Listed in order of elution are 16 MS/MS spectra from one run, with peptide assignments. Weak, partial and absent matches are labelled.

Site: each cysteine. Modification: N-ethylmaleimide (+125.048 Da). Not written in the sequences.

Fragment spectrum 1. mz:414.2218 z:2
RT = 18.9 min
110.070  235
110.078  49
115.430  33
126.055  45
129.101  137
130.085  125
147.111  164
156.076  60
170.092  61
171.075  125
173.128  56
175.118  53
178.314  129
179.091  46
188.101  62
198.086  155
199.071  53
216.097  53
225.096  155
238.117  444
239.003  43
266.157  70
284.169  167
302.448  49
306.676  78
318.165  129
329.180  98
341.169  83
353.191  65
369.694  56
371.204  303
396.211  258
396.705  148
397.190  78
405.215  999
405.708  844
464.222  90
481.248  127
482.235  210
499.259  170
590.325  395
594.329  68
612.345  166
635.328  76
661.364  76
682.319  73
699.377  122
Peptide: QSLQSHK
Certainty: very strong
PTMs: none; Observed mass: 826.429 Da
Peak identities: {"H immonium": 110.07, "y1-H2O+": 129.10, "y1-NH3+": 130.09, "y1+": 147.11, "a2+": 188.10, "b2-H2O+": 198.09, "b2-NH3+": 199.07, "b2+": 216.10, "internal SH": 225.10, "y2+": 284.17, "y5++": 306.68, "b3+": 329.18, "b6++": 341.17, "y3-H2O+": 353.19, "y3+": 371.20, "prec-H2O++": 405.22, "prec-NH3++": 405.71, "y4-H2O+": 481.25, "y4-NH3+": 482.24, "y4+": 499.26, "y5-H2O+": 594.33, "y5+": 612.35, "y6+": 699.38}

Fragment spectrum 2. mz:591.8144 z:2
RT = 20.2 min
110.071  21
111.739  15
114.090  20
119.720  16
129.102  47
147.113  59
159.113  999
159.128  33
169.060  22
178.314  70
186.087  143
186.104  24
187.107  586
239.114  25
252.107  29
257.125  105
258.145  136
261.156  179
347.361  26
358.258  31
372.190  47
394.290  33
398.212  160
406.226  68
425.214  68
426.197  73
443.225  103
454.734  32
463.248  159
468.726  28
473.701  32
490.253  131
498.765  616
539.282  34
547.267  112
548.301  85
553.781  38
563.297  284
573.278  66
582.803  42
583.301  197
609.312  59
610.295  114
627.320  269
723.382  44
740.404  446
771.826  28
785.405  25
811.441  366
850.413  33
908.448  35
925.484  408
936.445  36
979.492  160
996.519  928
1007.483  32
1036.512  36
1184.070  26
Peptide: SVANALQTHNK
Certainty: very strong
PTMs: none; Observed mass: 1181.614 Da
Peak identities: {"H immonium": 110.07, "y1-H2O+": 129.10, "y1+": 147.11, "a2+": 159.11, "internal AN": 186.09, "b2+": 187.11, "internal TH": 239.11, "internal HN": 252.11, "internal ANA": 257.13, "b3+": 258.15, "y2+": 261.16, "b4+": 372.19, "y3+": 398.21, "y7++": 406.23, "b5-H2O+": 425.21, "b5-NH3+": 426.20, "b5+": 443.23, "y8-NH3++": 454.73, "y8++": 463.25, "y9-NH3++": 490.25, "y9++": 498.77, "b6-NH3+": 539.28, "y10++": 548.30, "prec-H2O++": 582.80, "prec-NH3++": 583.30, "y5-H2O+": 609.31, "y5-NH3+": 610.30, "y5+": 627.32, "y6-NH3+": 723.38, "y6+": 740.40, "b8+": 785.41, "y7+": 811.44, "y8-NH3+": 908.45, "y8+": 925.48, "y9-NH3+": 979.49, "y9+": 996.52, "b10+": 1036.51}

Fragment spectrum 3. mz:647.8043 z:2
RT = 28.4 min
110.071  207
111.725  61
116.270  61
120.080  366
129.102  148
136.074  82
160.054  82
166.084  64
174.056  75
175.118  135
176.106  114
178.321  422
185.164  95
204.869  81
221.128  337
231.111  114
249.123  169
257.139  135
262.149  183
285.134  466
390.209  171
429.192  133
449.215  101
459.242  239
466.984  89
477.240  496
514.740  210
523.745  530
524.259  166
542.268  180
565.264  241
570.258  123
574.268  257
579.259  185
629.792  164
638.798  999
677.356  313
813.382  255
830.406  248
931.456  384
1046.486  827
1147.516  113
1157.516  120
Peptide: FTDTH(+15.99)SLSQSR
Certainty: strong
PTMs: oxidation on H5; Observed mass: 1293.594 Da
Peak identities: {"H immonium": 110.07, "F immonium": 120.08, "y1+": 175.12, "a2+": 221.13, "b2-H2O+": 231.11, "b2+": 249.12, "y2+": 262.15, "y3+": 390.21, "y4+": 477.24, "y9-H2O++": 514.74, "y9++": 523.75, "y10-H2O++": 565.26, "y10++": 574.27, "prec-H2O++": 638.80, "y6+": 677.36, "y7-NH3+": 813.38, "y7+": 830.41, "y8+": 931.46, "y9+": 1046.49, "y10+": 1147.52}

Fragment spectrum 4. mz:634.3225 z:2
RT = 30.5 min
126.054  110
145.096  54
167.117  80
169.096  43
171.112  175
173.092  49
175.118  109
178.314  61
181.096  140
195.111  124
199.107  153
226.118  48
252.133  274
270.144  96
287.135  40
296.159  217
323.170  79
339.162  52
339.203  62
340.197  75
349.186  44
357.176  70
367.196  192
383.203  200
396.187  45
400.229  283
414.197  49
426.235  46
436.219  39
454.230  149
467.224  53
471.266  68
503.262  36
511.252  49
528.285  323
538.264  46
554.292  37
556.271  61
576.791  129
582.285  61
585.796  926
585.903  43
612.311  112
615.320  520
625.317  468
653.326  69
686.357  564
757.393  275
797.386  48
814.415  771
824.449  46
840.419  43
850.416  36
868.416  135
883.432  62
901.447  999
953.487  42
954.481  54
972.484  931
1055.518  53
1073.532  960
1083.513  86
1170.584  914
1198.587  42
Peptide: PPTASGAASGAPAGR
Certainty: very strong
PTMs: none; Observed mass: 1266.630 Da
Peak identities: {"internal TA-CO": 145.10, "a2+": 167.12, "internal AP": 169.10, "internal PT-CO": 171.11, "internal TA": 173.09, "y1+": 175.12, "internal PT-H2O": 181.10, "b2+": 195.11, "internal PT": 199.11, "internal GAP": 226.12, "internal PTA-H2O": 252.13, "internal PTA": 270.14, "internal ASGA": 287.14, "b3+": 296.16, "a4+": 339.20, "b4-H2O+": 349.19, "internal PTAS": 357.18, "b4+": 367.20, "y4-NH3+": 383.20, "y4+": 400.23, "internal PTASG": 414.20, "a5+": 426.24, "b5-H2O+": 436.22, "b5+": 454.23, "y5+": 471.27, "b6+": 511.25, "y6+": 528.29, "a7+": 554.29, "y14-H2O++": 576.79, "b7+": 582.29, "y14++": 585.80, "y7+": 615.32, "prec-H2O++": 625.32, "b8+": 653.33, "y8+": 686.36, "y9+": 757.39, "y10+": 814.42, "a11+": 840.42, "b11+": 868.42, "y11-H2O+": 883.43, "y11+": 901.45, "y12-H2O+": 954.48, "y12+": 972.48, "y13-H2O+": 1055.52, "y13+": 1073.53, "y14+": 1170.58}

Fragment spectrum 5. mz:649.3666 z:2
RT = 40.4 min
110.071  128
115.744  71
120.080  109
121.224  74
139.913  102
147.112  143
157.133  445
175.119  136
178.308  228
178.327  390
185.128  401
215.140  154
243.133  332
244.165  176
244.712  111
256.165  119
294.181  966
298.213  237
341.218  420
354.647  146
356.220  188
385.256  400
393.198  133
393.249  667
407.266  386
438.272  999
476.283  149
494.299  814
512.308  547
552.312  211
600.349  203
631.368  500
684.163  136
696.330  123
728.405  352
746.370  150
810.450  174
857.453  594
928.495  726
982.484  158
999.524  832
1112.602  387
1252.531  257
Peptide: AIIAAEQSQPIR selected as M+1
Certainty: very strong
PTMs: none; Observed mass: 1296.719 Da (M+1 peak)
Peak identities: {"a2+": 157.13, "y1+": 175.12, "b2+": 185.13, "internal IAA": 256.17, "b3+": 298.21, "y3+": 385.26, "y5+": 600.35, "y6+": 728.41, "y7+": 857.45, "y8+": 928.50, "y9-NH3+": 982.48, "y9+": 999.52, "y10+": 1112.60}

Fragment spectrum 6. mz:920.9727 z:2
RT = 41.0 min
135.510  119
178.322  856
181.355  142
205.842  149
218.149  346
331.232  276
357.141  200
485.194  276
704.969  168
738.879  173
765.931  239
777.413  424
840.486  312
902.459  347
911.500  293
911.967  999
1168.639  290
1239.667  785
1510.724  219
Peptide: ESASQVAQEAHTTAVIAK
Certainty: strong
PTMs: none; Observed mass: 1839.931 Da
Peak identities: {"y2+": 218.15, "y3+": 331.23, "b4-H2O+": 357.14, "b5-H2O+": 485.19, "y15++": 777.41, "y8+": 840.49, "prec-H2O++": 911.97, "y11+": 1168.64, "y12+": 1239.67, "b15+": 1510.72}

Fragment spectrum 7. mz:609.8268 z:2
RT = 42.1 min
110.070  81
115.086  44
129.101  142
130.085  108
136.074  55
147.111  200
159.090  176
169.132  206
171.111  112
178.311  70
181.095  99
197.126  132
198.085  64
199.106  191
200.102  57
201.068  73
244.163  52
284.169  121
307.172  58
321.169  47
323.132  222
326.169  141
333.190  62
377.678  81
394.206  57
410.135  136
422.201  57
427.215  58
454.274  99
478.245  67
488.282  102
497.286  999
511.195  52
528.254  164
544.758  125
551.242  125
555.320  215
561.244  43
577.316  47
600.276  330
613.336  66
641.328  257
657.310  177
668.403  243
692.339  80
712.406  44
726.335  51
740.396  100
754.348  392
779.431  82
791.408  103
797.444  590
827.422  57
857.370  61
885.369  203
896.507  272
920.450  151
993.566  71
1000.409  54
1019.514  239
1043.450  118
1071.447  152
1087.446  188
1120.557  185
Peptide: D(-18.01)GAPVEITGLHK
Certainty: strong
PTMs: dehydration on D1; Observed mass: 1217.639 Da
Peak identities: {"H immonium": 110.07, "y1-H2O+": 129.10, "y1-NH3+": 130.09, "y1+": 147.11, "a3+": 198.09, "y2+": 284.17, "b4+": 323.13, "internal PVE": 326.17, "a5+": 394.21, "b5+": 422.20, "y4+": 454.27, "y9-H2O++": 488.28, "y9++": 497.29, "b6+": 551.24, "y5+": 555.32, "y6+": 668.40, "y7-H2O+": 779.43, "y7+": 797.44, "y8+": 896.51, "y9+": 993.57}

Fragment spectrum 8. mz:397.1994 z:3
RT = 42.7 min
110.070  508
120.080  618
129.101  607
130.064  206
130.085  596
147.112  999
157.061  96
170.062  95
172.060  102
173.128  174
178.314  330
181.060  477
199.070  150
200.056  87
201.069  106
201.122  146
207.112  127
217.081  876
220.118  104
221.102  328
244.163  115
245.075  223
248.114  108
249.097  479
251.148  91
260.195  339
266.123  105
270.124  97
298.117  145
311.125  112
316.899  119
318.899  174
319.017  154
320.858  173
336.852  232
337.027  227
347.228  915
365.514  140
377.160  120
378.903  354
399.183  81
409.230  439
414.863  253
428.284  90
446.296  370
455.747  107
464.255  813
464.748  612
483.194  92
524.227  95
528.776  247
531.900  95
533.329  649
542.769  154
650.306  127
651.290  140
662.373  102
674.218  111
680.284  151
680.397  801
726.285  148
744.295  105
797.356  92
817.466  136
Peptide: DEQHFSVSLK
Certainty: very strong
PTMs: none; Observed mass: 1188.576 Da
Peak identities: {"H immonium": 110.07, "F immonium": 120.08, "y1-H2O+": 129.10, "y1-NH3+": 130.09, "y1+": 147.11, "internal SL-CO": 173.13, "internal SL": 201.12, "a2+": 217.08, "b2+": 245.08, "y2+": 260.20, "internal QH": 266.12, "y3+": 347.23, "y7++": 409.23, "y4-H2O+": 428.28, "y4+": 446.30, "y8-H2O++": 464.26, "y8-NH3++": 464.75, "y9-H2O++": 528.78, "y5+": 533.33, "y6+": 680.40, "b6-H2O+": 726.29, "b6+": 744.30, "y7+": 817.47}

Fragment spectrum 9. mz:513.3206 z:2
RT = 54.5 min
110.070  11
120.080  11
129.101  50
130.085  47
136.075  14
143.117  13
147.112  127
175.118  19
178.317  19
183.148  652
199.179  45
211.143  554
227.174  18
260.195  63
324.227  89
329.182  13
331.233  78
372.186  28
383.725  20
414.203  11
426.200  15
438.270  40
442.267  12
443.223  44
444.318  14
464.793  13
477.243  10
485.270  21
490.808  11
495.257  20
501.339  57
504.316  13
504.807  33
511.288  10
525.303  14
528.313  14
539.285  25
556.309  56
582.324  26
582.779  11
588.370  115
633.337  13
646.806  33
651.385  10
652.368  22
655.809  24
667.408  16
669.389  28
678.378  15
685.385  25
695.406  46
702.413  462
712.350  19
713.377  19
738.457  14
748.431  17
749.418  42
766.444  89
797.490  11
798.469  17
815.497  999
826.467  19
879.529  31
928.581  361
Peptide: PLINSGIAIK
Certainty: very strong
PTMs: none; Observed mass: 1024.627 Da
Peak identities: {"y1-H2O+": 129.10, "y1-NH3+": 130.09, "y1+": 147.11, "a2+": 183.15, "internal LI-CO": 199.18, "b2+": 211.14, "internal LI": 227.17, "y2+": 260.20, "b3+": 324.23, "internal SGIA": 329.18, "y3+": 331.23, "internal INSG": 372.19, "b4+": 438.27, "y4+": 444.32, "y9++": 464.79, "y5+": 501.34, "prec-H2O++": 504.32, "prec-NH3++": 504.81, "b5+": 525.30, "b6+": 582.32, "y6+": 588.37, "a7+": 667.41, "b7-NH3+": 678.38, "y7-NH3+": 685.39, "b7+": 695.41, "y7+": 702.41, "b8-H2O+": 748.43, "b8-NH3+": 749.42, "b8+": 766.44, "y8-H2O+": 797.49, "y8-NH3+": 798.47, "y8+": 815.50, "b9+": 879.53, "y9+": 928.58}

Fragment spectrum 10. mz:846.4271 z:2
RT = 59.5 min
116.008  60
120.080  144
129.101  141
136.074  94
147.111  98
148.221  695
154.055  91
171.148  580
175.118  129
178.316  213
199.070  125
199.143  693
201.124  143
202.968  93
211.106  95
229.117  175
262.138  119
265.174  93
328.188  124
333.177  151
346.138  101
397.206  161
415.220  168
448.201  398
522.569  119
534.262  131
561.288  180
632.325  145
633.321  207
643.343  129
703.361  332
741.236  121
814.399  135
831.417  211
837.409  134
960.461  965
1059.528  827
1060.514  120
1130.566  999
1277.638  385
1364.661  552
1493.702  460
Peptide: VVESFAVQ(+0.98)QAAIDADK
Certainty: very strong
PTMs: deamidation on Q8; Observed mass: 1690.840 Da
Peak identities: {"F immonium": 120.08, "y1-H2O+": 129.10, "y1+": 147.11, "a2+": 171.15, "b2+": 199.14, "internal VE-CO": 201.12, "internal VE-H2O": 211.11, "internal VE": 229.12, "y2+": 262.14, "b3+": 328.19, "y3+": 333.18, "b4-H2O+": 397.21, "b4+": 415.22, "y4+": 448.20, "y5+": 561.29, "y6+": 632.33, "b6+": 633.32, "y7+": 703.36, "y8-NH3+": 814.40, "y8+": 831.42, "prec-H2O++": 837.41, "y9+": 960.46, "y10+": 1059.53, "b10+": 1060.51, "y11+": 1130.57, "y12+": 1277.64, "y13+": 1364.66, "y14+": 1493.70}

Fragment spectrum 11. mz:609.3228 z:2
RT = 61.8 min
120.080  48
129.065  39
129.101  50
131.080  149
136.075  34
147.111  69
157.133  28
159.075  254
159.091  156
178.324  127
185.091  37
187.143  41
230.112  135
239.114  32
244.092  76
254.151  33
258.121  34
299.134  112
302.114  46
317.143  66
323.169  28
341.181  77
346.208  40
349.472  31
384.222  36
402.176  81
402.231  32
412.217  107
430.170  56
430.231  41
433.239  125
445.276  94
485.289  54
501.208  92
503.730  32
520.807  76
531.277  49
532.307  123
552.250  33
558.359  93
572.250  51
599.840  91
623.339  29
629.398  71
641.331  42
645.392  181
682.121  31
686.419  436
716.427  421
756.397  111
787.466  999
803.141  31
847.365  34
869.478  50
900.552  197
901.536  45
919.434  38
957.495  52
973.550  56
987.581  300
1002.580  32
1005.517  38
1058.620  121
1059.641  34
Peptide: AGDWAALVSAGAK selected as M+1
Certainty: very strong
PTMs: none; Observed mass: 1216.631 Da (M+1 peak)
Peak identities: {"b2+": 129.07, "y1-H2O+": 129.10, "y1+": 147.11, "W immonium": 159.09, "b3+": 244.09, "y4+": 346.21, "a4+": 402.18, "b4+": 430.17, "y5+": 433.24, "b5+": 501.21, "y6+": 532.31, "b6+": 572.25, "y7+": 645.39, "y8+": 716.43, "y9+": 787.47, "y10+": 973.55}

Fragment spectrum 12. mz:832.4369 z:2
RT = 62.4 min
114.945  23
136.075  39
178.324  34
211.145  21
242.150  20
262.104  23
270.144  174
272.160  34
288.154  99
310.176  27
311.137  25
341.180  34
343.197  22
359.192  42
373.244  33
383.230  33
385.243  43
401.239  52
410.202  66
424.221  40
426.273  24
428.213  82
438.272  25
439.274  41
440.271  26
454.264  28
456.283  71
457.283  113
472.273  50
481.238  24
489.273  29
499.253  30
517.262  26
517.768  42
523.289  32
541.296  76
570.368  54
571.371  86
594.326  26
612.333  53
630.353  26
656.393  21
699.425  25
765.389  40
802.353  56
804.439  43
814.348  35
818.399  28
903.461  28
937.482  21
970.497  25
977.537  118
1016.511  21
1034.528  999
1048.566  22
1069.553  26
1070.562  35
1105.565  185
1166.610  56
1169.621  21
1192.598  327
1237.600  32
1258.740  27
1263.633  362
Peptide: SSLIASAPTATMGTLSR
Certainty: strong
PTMs: none; Observed mass: 1662.859 Da
Peak identities: {"b3-H2O+": 270.14, "internal IAS": 272.16, "b3+": 288.15, "internal APTA": 341.18, "internal IASA": 343.20, "internal GTLS": 359.19, "a4+": 373.24, "b4-H2O+": 383.23, "internal SLIA": 385.24, "b4+": 401.24, "y8-NH3++": 410.20, "b5-H2O+": 454.26, "b5+": 472.27, "y10++": 517.77, "b6-H2O+": 541.30, "b7-H2O+": 612.33, "y7+": 765.39, "y9+": 937.48, "y10-H2O+": 1016.51, "y10+": 1034.53, "y11+": 1105.57, "y12+": 1192.60, "y13+": 1263.63}

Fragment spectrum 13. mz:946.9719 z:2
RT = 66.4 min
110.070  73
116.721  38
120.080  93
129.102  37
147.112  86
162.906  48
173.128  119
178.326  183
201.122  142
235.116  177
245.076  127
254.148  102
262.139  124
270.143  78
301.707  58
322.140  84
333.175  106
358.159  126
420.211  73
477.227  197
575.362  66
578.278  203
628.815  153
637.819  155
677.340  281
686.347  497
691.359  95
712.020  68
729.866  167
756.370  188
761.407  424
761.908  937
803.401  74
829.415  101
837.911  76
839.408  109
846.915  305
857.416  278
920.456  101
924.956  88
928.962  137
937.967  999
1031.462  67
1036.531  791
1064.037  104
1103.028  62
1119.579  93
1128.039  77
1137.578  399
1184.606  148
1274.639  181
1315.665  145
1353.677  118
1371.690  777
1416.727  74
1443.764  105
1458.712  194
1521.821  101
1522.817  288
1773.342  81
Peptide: SLSFSPHTPTFLTGSADK
Certainty: very strong
PTMs: none; Observed mass: 1891.929 Da
Peak identities: {"H immonium": 110.07, "F immonium": 120.08, "y1-H2O+": 129.10, "y1+": 147.11, "a2+": 173.13, "b2+": 201.12, "y2+": 262.14, "b3-H2O+": 270.14, "internal SFS": 322.14, "y3+": 333.18, "y4+": 420.21, "y5+": 477.23, "y6+": 578.28, "y12-H2O++": 628.82, "y12++": 637.82, "y13-H2O++": 677.34, "y13++": 686.35, "y7+": 691.36, "y14++": 729.87, "b7+": 756.37, "y15++": 803.40, "a8+": 829.42, "y16-H2O++": 837.91, "b8-H2O+": 839.41, "y16++": 846.92, "b8+": 857.42, "prec-H2O++": 937.97, "y10+": 1036.53, "y11-H2O+": 1119.58, "y11+": 1137.58, "y12+": 1274.64, "b12+": 1315.67, "y13-H2O+": 1353.68, "y13+": 1371.69, "b13+": 1416.73, "y14+": 1458.71}

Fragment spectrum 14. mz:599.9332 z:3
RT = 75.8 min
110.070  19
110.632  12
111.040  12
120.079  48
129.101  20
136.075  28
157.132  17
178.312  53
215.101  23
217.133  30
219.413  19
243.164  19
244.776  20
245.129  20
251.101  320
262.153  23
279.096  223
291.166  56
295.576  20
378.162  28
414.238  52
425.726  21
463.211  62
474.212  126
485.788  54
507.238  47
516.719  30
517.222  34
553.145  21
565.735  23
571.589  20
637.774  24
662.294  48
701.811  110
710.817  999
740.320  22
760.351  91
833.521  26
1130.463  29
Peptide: DYVPFH(+15.99)EFFHGDSGK
Certainty: very weak
Competing matches: DYVPFHEFFH(+15.99)GDSGK [very weak]
Too few site-determining ions to place the modification firmly.
Observed mass: 1796.778 Da
Peak identities under the best match: {"H immonium": 110.07, "F immonium": 120.08, "y1-H2O+": 129.10, "Y immonium": 136.08, "internal PF-CO": 217.13, "internal PF": 245.13, "a2+": 251.10, "b2+": 279.10, "y3+": 291.17, "b3+": 378.16, "y5+": 463.21, "y12+++": 474.21, "y13+++": 507.24, "b8-H2O++": 517.22, "y11++": 662.29, "y12-H2O++": 701.81, "y12++": 710.82, "y13++": 760.35}

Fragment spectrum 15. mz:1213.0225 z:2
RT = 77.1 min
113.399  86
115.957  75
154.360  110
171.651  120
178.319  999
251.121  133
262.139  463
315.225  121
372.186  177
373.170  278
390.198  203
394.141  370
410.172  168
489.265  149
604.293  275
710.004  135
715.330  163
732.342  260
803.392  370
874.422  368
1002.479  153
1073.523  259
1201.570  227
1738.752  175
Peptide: MFDFFGNDSYQAQAAQDVQN(+0.98)K
Certainty: strong
PTMs: deamidation on N20; Observed mass: 2424.030 Da
Peak identities: {"a2+": 251.12, "y2+": 262.14, "y3-H2O+": 372.19, "y3-NH3+": 373.17, "y3+": 390.20, "b3+": 394.14, "internal FDF": 410.17, "y4+": 489.27, "y5+": 604.29, "y6-NH3+": 715.33, "y6+": 732.34, "y7+": 803.39, "y8+": 874.42, "y9+": 1002.48, "y10+": 1073.52, "y11+": 1201.57}

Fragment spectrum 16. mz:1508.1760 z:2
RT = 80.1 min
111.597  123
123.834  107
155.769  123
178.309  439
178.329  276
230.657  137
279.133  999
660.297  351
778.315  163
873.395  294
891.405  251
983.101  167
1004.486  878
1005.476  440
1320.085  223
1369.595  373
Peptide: MYHSSATLLPDGSVWSSGSNPNADYVPY
Certainty: weak
Observed mass: 3014.337 Da
Peak identities: {"y2+": 279.13, "internal PNADYV": 660.30, "b7+": 778.32, "b8-H2O+": 873.40, "b8+": 891.41, "b9+": 1004.49}

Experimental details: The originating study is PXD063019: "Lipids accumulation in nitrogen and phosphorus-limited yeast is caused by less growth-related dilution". The study's record names Yarrowia lipolytica and Rhodotorula toruloides. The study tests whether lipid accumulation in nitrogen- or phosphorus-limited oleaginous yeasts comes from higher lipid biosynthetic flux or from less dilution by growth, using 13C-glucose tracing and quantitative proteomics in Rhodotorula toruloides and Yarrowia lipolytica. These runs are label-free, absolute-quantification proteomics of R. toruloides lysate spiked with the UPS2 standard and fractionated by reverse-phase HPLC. Recorded for this sample: strain: IFO0880; material: cells; method: label-free data-dependent acquisition, Orbitrap Fusion Lumos. Proteolytic enzyme: trypsin. For these spectra the fragmentation method was HCD.